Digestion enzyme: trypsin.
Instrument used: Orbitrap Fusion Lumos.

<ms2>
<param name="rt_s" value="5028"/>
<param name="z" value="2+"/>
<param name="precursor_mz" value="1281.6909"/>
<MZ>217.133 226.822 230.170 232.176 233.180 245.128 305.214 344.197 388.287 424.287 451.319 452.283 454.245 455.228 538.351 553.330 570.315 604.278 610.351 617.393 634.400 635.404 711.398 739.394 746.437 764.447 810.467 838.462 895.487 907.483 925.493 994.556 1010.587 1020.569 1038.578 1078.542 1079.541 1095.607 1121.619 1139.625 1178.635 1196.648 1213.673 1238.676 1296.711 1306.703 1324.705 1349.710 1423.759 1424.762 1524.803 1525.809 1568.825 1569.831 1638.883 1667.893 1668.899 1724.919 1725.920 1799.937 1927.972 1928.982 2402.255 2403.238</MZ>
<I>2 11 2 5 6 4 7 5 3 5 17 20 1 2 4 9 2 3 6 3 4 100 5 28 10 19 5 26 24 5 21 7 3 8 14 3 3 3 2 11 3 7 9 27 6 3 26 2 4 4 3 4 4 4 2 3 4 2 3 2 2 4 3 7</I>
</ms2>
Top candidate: [TMTpro]-FTGEVSLTGQPFVMEPSK[TMTpro]
Match confidence: 0.99
Modifications: a TMTpro tag on the N-terminus and a TMTpro tag on K18; Calculated monoisotopic mass: 2561.3697 Da; Matched intensity: 87%; Bonds covered: 16 of 17; Residues whose order the peaks leave open: P11-F12
Assignments: 217.13 = internal PF-CO, 245.13 = internal PF, 305.21 = cleaved tag, 344.20 = internal PFV, 424.29 = a1, 451.32 = y1, 452.28 = b1, 538.35 = y2, 553.33 = b2, 604.28 = internal PFVME, 610.35 = b3, 617.39 = y3-H2O, 635.40 = y3, 711.40 = a4, 739.39 = b4, 746.44 = y4-H2O, 764.45 = y4, 810.47 = a5, 838.46 = b5, 895.49 = y5, 907.48 = b6-H2O, 925.49 = b6, 994.56 = y6, 1010.59 = a7, 1020.57 = b7-H2O, 1038.58 = b7, 1121.62 = b8-H2O, 1139.63 = b8, 1178.64 = b9-H2O, 1196.65 = b9, 1238.68 = y8, 1296.71 = a10, 1306.70 = b10-H2O, 1324.71 = b10, 1349.71 = y9-NH3, 1423.76 = y10, 1424.76 = y10 isotope, 1524.80 = y11, 1525.81 = y11 isotope, 1568.83 = b12, 1569.83 = b12 isotope, 1667.89 = b13, 1668.90 = b13 isotope, 1724.92 = y13, 1725.92 = y13 isotope, 1927.97 = b15